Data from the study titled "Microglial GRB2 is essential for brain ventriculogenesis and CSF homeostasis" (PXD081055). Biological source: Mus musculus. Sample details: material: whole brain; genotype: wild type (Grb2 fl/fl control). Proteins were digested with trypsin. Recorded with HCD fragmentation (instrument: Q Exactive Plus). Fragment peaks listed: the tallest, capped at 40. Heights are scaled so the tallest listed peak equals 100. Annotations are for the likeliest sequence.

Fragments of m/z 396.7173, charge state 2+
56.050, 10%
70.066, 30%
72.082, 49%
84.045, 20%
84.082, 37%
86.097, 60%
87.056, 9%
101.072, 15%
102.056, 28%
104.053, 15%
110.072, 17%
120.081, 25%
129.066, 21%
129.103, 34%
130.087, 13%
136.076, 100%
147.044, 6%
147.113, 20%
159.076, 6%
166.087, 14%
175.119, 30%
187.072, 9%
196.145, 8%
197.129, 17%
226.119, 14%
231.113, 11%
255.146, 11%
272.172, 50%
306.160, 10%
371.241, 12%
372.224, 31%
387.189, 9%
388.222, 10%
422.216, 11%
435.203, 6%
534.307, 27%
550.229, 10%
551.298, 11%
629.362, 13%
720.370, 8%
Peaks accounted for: y1 +K = 147.113, y3 +PQ = 372.224, y6 +GSL = 629.362, y1-18 = 129.103, y1-17 = 130.087, immonium P = 70.066, immonium Q-17 = 84.045, immonium K-17 = 84.082, immonium L/I = 86.097, immonium Q = 101.072, immonium Y = 136.076
Suggested sequence: YGSLPQK
Estimated confidence: 0.55
Precursor neutral mass: 791.420 Da